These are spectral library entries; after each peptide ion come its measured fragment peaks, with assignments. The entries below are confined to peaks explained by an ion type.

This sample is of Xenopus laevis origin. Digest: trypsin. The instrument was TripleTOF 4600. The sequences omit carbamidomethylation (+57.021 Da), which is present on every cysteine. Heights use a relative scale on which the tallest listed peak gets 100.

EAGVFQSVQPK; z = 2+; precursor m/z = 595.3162
244.164 22 y(2)
258.108 9 b(3)
339.172 13 b(4)-H2O
354.214 10 y(3)-H2O
355.199 18 y(3)-NH3
471.293 6 y(4)
486.238 5 b(5)-H2O
558.329 44 y(5)
669.355 14 y(6)-NH3
686.389 41 y(6)
816.414 3 y(7)-NH3
833.458 100 y(7)
1189.621 13 precursor
Assignment confidence: 99%

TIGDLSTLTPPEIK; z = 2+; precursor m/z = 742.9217
215.139 11 b(2)
286.141 8 internal-IGD
387.193 9 b(4)
409.247 6 internal-LTPP
441.258 9 y(8)-NH3^2+
472.278 6 a(5)
482.257 8 b(5)-H2O
486.295 18 y(4)
500.268 9 b(5)
565.335 9 y(5)-H2O
566.313 10 y(5)-NH3
583.351 100 y(5)
666.370 8 y(6)-H2O
667.359 4 y(6)-NH3
684.399 26 y(6)
797.484 13 y(7)
898.534 18 y(8)
967.563 4 y(9)-H2O
985.572 25 y(9)
1098.671 12 y(10)
1252.678 6 y(12)-H2O
1270.710 35 y(12)
Assignment confidence: 99%

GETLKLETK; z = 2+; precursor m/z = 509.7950
248.161 17 y(2)
270.111 13 b(3)-H2O
288.124 7 b(3)
490.285 8 y(4)
731.468 7 y(6)
832.527 14 y(7)
1018.583 100 precursor
Assignment confidence: 99%